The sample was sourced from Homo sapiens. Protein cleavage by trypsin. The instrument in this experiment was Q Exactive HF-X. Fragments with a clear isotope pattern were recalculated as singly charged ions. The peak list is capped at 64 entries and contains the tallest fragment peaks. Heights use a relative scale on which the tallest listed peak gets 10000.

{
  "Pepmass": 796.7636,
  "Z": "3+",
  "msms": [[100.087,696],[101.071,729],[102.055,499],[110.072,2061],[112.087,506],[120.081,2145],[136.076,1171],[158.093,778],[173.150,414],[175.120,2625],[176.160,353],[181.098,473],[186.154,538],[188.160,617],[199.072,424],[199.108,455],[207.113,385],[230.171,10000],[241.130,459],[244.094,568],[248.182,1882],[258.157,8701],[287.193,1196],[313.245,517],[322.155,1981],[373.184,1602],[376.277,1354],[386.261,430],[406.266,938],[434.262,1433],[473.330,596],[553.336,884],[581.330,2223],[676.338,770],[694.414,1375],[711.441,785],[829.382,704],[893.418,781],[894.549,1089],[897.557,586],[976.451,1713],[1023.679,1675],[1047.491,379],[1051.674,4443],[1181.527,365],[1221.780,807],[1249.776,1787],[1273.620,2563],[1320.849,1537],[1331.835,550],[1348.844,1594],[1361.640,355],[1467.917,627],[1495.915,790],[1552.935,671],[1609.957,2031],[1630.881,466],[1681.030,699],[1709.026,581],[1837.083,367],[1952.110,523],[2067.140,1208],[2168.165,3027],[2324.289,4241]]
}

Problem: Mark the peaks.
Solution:
230.171  tag ion
258.157  y2-CH4SO
1051.674  b5
175.120  y1
1273.620  y12-CH4SO
581.330  b3
120.081  imm. F
1609.957  b11
322.155  y2
1249.776  b7
976.451  y9-CH4SO
1023.679  a5
373.184  y3-CH4SO
1348.844  b8
1320.849  a8
434.262  b2
694.414  b4
2067.140  b15
287.193  b1
406.266  a2
553.336  a3
1221.780  a7
1495.915  b9
158.093  y1-NH3
101.071  imm. Q
829.382  y8-CH4SO
1681.030  a12
1552.935  b10
1467.917  a9
1709.026  b12
1952.110  b14
112.087  imm. R-NH3
1630.881  y13-CH4SO
1837.083  b13

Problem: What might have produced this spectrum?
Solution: [TMT6plex]-GFFIK[TMT6plex]PTVFGGVQDDM[Oxidation]R, probability 99%

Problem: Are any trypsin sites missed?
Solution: None.